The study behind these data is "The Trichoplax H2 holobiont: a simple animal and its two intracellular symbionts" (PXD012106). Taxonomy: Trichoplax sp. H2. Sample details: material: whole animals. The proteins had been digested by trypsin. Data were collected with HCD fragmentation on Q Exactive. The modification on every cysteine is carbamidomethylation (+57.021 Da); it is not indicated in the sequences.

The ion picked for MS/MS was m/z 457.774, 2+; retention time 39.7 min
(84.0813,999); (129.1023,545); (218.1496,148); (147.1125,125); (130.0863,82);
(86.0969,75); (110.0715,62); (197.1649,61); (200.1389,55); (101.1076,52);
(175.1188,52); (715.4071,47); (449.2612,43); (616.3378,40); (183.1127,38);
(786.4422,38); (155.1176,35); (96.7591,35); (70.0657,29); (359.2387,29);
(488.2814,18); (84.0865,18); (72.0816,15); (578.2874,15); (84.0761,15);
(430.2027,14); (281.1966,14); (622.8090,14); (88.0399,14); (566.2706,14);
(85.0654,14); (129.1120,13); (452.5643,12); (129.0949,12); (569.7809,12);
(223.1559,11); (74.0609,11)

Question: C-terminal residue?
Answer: R = arginine.

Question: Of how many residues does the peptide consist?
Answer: The peptide has 8 residues.

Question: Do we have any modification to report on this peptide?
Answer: No, none to report.

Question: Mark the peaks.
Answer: 175.12 (y1) | 359.24 (y3) | 488.28 (y4) | 616.34 (y5) | 715.41 (y6) | 786.44 (y7) | 200.14 (b2) | 183.11 (b2-NH3) | 281.20 (b3-H2O) | 101.11 (a1) | 449.26 (precursor-NH3²⁺) | 72.08 (immonium V) | 84.08 (immonium K-NH3) | 86.10 (immonium L/I) | 129.11 (immonium R)

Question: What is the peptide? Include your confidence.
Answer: KAVQEAIR
Reliability: 0.99